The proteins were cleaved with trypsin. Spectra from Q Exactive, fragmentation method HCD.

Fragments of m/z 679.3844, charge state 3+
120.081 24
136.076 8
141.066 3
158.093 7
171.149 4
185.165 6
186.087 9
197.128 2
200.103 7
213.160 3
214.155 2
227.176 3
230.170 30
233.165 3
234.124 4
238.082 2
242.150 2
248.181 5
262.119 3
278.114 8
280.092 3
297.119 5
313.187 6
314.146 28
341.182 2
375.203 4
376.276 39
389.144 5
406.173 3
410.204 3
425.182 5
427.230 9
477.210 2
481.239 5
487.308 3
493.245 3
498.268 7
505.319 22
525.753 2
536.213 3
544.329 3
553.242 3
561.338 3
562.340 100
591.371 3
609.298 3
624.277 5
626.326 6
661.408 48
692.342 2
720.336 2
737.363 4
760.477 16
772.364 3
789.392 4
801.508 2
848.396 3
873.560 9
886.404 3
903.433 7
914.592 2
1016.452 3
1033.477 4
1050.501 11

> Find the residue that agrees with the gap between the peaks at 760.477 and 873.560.
The step is 113.083; leucine or isoleucine (L/I) has residue mass 113.084 and matches it.

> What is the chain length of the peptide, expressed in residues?
A total of 16 residues.

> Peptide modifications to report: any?
Yes, the peptide carries a TMT 6/10/11-plex tag on K16.

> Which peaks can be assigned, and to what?
  376.276 y1 +K(+229.16)
  505.319 y2 +E
  562.340 y3 +G
  661.408 y4 +V
  760.477 y5 +V
  873.560 y6 +L
  186.087 b2 +NA
  314.146 b3 +Q
  427.230 b4 +L
  498.268 b5 +A
  626.326 b6 +Q
  789.392 b7 +Y
  903.433 b8 +N
  1050.501 b9 +F
  487.308 y2-H2O
  544.329 y3-H2O
  297.119 b3-NH3
  410.204 b4-NH3
  481.239 b5-NH3
  609.298 b6-NH3
  772.364 b7-NH3
  886.404 b8-NH3
  1033.477 b9-NH3
  158.093 a2
  185.165 LV-CO internal
  200.103 AQ internal
  213.160 LV internal
  214.155 QL-CO internal
  227.176 IL internal
  234.124 NF-CO internal
  242.150 QL internal
  262.119 NF internal
  278.114 YN internal
  313.187 AQL internal
  375.203 NFI internal
  406.173 QYN internal
  425.182 YNF internal
  477.210 AQYN internal
  553.242 QYNF internal
  120.081 imm(F)
  136.076 imm(Y)
  230.170 whole tag

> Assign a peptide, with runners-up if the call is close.
NAQLAQYNFILVVGEK(+229.16) [very strong, 99%]